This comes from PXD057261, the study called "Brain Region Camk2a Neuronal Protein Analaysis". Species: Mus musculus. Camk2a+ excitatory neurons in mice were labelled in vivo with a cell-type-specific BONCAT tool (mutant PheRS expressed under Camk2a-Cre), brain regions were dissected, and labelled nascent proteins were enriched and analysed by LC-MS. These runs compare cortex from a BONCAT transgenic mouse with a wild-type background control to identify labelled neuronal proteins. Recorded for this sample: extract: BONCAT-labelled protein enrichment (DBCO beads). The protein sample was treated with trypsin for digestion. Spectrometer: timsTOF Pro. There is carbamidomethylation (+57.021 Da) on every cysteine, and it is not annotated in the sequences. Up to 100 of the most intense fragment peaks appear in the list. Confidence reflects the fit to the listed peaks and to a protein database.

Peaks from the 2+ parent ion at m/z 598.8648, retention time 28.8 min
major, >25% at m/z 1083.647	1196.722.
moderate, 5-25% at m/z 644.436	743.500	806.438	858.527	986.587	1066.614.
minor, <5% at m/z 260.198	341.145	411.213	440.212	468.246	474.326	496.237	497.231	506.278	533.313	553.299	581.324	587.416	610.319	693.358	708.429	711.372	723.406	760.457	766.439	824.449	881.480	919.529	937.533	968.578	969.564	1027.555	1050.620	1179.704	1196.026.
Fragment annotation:
y2 +LK	260.198
y4 +TI	474.326
y5 +L	587.416
y6 +G	644.436
y7 +V	743.500
y8 +D	858.527
y9 +Q	986.587
y10 +P	1083.647
b5	553.299
b6 +G	610.319
b7 +L	723.406
b8 +T	824.449
b9 +I	937.533
b10 +L	1050.620
y9-H2O	968.578
y9-NH3	969.564
y10-NH3	1066.614
y10-H2O(2+)	533.313
b8-H2O	806.438
b9-H2O	919.529
precursor	1196.722
internal-PQD	341.145
internal-PQDV	440.212
Proposed sequence: IPQDVGLTILK
How sure: high, 99%
Modifications: none
Chemical formula: C55H97N13O16
Monoisotopic mass: 1195.7176 Da
Precursor mass error: -2.2 ppm
Taxon: Mus musculus
Neutral mass: 1195.715 Da
Specificity: one end was not made by the enzyme
Order not fixed by the main ion series: none